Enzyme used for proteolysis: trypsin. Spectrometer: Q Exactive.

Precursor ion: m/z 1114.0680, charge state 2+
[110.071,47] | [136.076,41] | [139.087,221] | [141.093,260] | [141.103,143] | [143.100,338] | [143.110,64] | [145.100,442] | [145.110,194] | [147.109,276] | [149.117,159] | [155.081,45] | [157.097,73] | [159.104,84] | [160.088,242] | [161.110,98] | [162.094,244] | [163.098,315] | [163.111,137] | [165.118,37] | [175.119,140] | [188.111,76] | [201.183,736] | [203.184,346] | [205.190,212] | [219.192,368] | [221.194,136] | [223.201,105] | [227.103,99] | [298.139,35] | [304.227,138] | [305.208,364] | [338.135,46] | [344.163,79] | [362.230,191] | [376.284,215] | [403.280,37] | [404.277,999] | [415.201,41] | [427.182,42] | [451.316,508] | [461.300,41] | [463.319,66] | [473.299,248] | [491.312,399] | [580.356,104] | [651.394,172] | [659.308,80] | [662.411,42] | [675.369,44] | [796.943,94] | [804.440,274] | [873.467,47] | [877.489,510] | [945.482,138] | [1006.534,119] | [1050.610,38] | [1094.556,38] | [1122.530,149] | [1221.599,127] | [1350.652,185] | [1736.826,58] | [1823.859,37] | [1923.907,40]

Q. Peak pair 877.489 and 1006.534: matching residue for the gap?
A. Difference 129.045, in line with glutamate (E) (residue mass 129.043).

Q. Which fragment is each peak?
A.
mz,ion
298.139,PEA internal
376.284,a1
404.277,b1
427.182,EPEA internal
451.316,y1
463.319,a2
473.299,b2-H2O
491.312,b2
580.356,y2
651.394,y3
804.440,b5
877.489,y5
1006.534,y6
1122.530,b8
1221.599,b9
1350.652,b10
1736.826,y13
1823.859,y14

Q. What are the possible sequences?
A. (itraq8)-VSPTDC(cam)SAVEPEAEK(itraq8)
Confidence: 99%